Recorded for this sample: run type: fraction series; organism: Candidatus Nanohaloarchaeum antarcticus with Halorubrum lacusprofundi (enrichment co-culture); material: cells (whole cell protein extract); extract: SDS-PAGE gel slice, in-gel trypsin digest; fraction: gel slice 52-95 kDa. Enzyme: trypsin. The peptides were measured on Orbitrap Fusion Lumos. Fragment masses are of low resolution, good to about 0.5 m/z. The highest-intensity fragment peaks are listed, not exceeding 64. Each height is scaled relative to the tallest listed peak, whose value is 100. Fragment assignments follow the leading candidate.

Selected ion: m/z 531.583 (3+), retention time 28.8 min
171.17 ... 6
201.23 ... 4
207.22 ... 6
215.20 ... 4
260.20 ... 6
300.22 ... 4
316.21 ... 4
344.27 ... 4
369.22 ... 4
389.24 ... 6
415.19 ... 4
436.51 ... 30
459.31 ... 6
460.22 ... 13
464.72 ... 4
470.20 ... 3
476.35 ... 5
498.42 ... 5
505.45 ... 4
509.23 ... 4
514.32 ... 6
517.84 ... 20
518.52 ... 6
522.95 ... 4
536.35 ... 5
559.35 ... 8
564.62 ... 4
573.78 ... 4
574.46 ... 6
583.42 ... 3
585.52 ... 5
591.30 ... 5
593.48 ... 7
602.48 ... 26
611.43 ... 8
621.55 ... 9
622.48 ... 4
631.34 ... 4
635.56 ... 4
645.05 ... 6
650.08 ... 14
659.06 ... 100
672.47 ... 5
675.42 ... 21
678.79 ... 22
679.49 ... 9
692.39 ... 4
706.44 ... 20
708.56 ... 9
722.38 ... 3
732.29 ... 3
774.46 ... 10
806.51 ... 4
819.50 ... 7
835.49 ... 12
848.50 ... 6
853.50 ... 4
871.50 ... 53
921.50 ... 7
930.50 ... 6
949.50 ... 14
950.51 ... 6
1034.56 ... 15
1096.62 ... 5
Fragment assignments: [(459.31, "y3"), (574.46, "y4"), (675.42, "y5"), (774.46, "y6"), (871.50, "y7"), (436.51, "y7++"), (1034.56, "y8"), (517.84, "y8++"), (260.20, "b2"), (389.24, "b3"), (460.22, "b4"), (722.38, "b6"), (819.50, "b7"), (853.50, "y7-H2O")]
Matches:
1) (+57.02)-SDEAVYPVTDHFR (0.65)
2) SD(+57.02)EAVYPVTDHFR (0.10)